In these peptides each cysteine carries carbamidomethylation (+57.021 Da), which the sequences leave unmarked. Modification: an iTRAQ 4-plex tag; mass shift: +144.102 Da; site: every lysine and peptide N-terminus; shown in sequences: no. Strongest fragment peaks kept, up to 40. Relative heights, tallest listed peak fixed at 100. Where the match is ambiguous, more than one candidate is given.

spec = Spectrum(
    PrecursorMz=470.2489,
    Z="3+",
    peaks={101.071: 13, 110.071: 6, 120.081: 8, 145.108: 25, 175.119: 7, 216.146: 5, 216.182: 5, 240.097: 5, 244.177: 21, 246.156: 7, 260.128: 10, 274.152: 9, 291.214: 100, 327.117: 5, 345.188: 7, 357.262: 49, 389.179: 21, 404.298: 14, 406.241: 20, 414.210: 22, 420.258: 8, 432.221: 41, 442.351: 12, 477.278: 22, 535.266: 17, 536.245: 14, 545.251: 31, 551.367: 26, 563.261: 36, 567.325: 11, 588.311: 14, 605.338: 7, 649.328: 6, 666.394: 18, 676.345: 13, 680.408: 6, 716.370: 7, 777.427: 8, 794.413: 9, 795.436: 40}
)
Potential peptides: {"AESMLQQADK": "almost certain, 99%"}
PTMs: only the fixed ones | Elemental formula: C53[13C]6H101N15[15N]2O20S | Precursor error: -1.6 ppm | Intensity explained: 54% | Bond coverage: 9 of 9 | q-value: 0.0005 | Neutral mass: 1407.725 Da | Stretches of unproven order: none
Fragment matches:
m/z 101.071: imm Q
m/z 145.108: cleaved tag
m/z 216.146: b1
m/z 291.214: y1
m/z 345.188: b2
m/z 406.241: y2
m/z 414.210: b3-18
m/z 432.221: b3
m/z 477.278: y3
m/z 535.266: a4
m/z 545.251: b4-18
m/z 563.261: b4
m/z 588.311: y4-17
m/z 605.338: y4
m/z 676.345: b5
m/z 716.370: y5-17

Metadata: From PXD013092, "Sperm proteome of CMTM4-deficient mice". The sample is from Mus musculus. Conditions of this sample: material: sperm; itraq mix: Cmtm4 knockout and wild type. Proteolytic enzyme: trypsin. Instrument: Q Exactive.